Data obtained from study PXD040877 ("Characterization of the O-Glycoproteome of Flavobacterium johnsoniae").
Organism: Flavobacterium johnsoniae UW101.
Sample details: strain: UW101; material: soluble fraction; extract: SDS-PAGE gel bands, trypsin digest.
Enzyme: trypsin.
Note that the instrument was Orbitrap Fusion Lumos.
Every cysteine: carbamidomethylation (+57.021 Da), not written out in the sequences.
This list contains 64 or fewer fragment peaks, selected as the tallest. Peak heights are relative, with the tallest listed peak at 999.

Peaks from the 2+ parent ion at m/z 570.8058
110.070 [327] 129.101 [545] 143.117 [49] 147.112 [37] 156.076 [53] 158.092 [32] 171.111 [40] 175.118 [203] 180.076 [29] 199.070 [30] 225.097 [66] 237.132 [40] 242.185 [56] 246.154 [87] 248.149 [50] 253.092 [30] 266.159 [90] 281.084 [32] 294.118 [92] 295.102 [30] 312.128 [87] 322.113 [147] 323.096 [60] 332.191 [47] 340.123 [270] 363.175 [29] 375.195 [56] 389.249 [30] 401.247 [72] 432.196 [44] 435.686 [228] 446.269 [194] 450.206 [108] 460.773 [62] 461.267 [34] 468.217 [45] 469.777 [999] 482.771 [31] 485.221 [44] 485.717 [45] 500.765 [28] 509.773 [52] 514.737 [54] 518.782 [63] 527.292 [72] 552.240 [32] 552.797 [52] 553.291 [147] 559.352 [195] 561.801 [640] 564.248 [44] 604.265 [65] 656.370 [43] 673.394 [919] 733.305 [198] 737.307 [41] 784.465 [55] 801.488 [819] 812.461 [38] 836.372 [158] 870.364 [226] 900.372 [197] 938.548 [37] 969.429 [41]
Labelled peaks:
y1 +R: 175.12
y3 +TI: 389.25
y4 +G: 446.27
y5 +L: 559.35
y6 +N: 673.39
y7 +K: 801.49
y7^2: 401.25
y8 +H: 938.55
y8^2: 469.78
y9^2 +N(deam): 527.29
b3 +SN(deam)H: 340.12
b4 +K: 468.22
y1-NH3: 158.09
y6-NH3: 656.37
y7-NH3: 784.47
y8-H2O^2: 460.77
y8-NH3^2: 461.27
y9-NH3^2: 518.78
b3-H2O: 322.11
b3-NH3: 323.10
b4-H2O: 450.21
b5-H2O: 564.25
a3: 312.13
prec-H2O^2: 561.80
LG-CO internal: 143.12
LG internal: 171.11
N(deam)H-CO internal: 225.10
N(deam)H internal: 253.09
HK internal: 266.16
H immonium: 110.07
Candidate peptides:
* SN(deam)HKNLGTIR, very high, 99%
Modifications: deamidation on N2 | Calculated monoisotopic mass: 1139.6047 Da | Matched intensity: 67% | Protein match: Ribonucleoside-diphosphate reductase (Fjoh_0521, A5FMM0) | Protein's organism: Flavobacterium johnsoniae | Residues whose order the peaks leave open: T8-I9